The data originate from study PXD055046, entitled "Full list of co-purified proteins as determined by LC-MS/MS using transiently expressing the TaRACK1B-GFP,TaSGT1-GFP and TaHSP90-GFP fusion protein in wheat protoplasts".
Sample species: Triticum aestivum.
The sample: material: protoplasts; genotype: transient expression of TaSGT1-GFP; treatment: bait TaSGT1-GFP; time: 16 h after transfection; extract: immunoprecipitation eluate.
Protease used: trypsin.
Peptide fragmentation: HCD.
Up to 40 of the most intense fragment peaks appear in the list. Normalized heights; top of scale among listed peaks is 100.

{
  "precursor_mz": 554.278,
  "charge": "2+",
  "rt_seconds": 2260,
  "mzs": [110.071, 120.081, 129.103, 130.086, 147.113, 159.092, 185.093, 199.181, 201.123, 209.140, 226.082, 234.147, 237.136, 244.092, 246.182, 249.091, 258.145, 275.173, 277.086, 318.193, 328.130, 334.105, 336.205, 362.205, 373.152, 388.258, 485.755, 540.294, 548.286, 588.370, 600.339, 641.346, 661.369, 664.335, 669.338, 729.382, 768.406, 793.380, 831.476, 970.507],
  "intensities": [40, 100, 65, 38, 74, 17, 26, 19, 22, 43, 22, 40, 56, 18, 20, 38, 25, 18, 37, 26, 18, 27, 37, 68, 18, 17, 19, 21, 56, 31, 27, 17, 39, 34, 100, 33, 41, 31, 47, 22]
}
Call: M[+15.9949]EGLLWGASK
Conf.: high, 99%
Could also be: none in contention
Calculated mass: 1106.5430 Da; Explained intensity: 38%; Bond coverage: 7 of 9; Neutral mass: 1106.541 Da
Marked peaks: 147.11 is y1 | 234.15 is y2 | 362.21 is y4 | 548.29 is y5 | 661.37 is y6 | 831.48 is y8 | 277.09 is b2 | 334.11 is b3 | 129.10 is y1-H2O | 130.09 is y1-NH3 | 249.09 is a2 | 159.09 is immonium W
Probably co-isolated: HVVFGEVVEGM[+15.9949]DVVK [z=3] - 237.14 is b2 | 246.18 is y2 | 336.21 is b3 | 540.29 is b5 | 664.34 is y6 | 669.34 is b6 | 768.41 is b7 | 793.38 is y7